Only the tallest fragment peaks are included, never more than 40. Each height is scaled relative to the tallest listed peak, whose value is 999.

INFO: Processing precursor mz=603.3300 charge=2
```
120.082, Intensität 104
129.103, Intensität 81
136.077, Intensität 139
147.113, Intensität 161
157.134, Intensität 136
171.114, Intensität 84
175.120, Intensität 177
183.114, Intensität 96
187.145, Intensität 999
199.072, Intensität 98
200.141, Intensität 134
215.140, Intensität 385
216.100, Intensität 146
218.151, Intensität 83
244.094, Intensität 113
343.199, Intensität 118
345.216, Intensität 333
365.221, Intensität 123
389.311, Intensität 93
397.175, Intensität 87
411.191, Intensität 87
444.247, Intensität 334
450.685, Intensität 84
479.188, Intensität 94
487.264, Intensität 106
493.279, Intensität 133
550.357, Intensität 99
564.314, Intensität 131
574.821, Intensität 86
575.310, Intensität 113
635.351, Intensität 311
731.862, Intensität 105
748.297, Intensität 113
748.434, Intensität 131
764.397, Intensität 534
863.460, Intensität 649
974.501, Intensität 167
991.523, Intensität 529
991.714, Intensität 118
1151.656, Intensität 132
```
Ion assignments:
- 147.113: y1 +K
- 218.151: y2 +A
- 365.221: y3 +F
- 493.279: y4 +Q
- 564.314: y5 +A
- 635.351: y6 +A
- 764.397: y7 +Q(deam)
- 863.460: y8 +V
- 991.523: y9 +Q
- 215.140: b2 +TL
- 343.199: b3 +Q
- 129.103: y1-H2O
- 200.141: y2-H2O
- 974.501: y9-NH3
- 187.145: a2
- 120.082: F immonium
Peptide candidates:
#1 TLQVQ(deam)AAQFAK (highly likely, 90%)
Chemical formula: C54H88N14O17
Calculated mass: 1204.6452 Da
Explained intensity: 60%
Protein match: Biogenesis of lysosome-related organelles complex 1 subunit 1 (BLOC1S1, P78537)
Order not shown by the fragments: T1-L2

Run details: Source organism: Homo sapiens. Protein cleavage by trypsin. Frag. method: HCD.